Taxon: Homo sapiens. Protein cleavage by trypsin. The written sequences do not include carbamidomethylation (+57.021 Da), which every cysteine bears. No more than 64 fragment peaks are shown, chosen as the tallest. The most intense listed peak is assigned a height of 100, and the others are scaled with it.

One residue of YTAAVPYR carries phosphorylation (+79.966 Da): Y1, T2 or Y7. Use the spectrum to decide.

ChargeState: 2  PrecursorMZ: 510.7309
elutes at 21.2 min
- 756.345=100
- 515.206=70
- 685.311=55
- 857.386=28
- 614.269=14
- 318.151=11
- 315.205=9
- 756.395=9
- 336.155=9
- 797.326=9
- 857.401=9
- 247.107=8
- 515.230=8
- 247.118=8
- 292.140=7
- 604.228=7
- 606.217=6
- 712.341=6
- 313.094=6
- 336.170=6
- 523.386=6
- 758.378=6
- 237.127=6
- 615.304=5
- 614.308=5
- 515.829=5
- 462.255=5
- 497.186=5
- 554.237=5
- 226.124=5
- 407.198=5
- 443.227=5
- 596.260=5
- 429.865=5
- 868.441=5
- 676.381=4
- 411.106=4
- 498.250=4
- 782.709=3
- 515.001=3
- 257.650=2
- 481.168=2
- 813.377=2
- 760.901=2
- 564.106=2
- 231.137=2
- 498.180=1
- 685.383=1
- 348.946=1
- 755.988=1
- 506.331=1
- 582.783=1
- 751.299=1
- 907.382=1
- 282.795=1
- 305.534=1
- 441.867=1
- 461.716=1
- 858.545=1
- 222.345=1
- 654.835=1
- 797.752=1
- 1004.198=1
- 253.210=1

Supporting ion data: y3 at 515.206, y5 at 685.311 and y6 at 756.345. Fit: Y7, not T2. Agreement with y3 at 515.206, y5 at 685.311 and y6 at 756.345 is found for Y7 but not for Y1. The site is Y7: YTAAVPY[+79.9663]R.

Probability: 99%
Explained peaks: y3 at 515.206; y4 at 614.269; y5 at 685.311; y6 at 756.345; y7 at 857.386; b3 at 336.155; b4 at 407.198; y3-NH3 at 498.180; y4-H2O at 596.260; b2-H2O at 247.107; b3-H2O at 318.151; a2 at 237.127